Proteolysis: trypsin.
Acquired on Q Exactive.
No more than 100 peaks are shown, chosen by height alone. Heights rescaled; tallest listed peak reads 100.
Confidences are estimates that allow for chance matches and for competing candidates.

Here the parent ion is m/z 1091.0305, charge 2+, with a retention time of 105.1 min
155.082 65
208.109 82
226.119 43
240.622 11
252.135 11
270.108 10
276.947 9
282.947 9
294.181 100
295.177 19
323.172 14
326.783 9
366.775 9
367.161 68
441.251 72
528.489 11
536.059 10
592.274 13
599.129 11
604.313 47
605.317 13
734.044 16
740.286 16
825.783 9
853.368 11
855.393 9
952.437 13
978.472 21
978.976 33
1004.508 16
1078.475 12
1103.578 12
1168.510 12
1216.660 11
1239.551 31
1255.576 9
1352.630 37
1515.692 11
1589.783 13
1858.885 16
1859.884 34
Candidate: GPAPPGDGSNDIVSEALYFFK
Confidence: confident, 99%
Error: +1.8 ppm
Bonds covered: 10 of 20
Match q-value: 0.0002
Assigned peaks:
294.181,y(2)
441.251,y(3)
604.313,y(4)
1004.508,y(8)
1103.578,y(9)
1216.660,y(10)
1589.783,y(14)
1858.885,y(17)
978.472,y(18)^2
155.082,b(2)
226.119,b(3)
323.172,b(4)
592.274,b(7)
1078.475,b(12)
208.109,b(3)-H2O
295.177,a(4)
252.135,internal-PPG
270.108,internal-PGD
367.161,internal-PPGD
605.317,y(4) isotope
978.976,y(18)^2 isotope
1859.884,y(17) isotope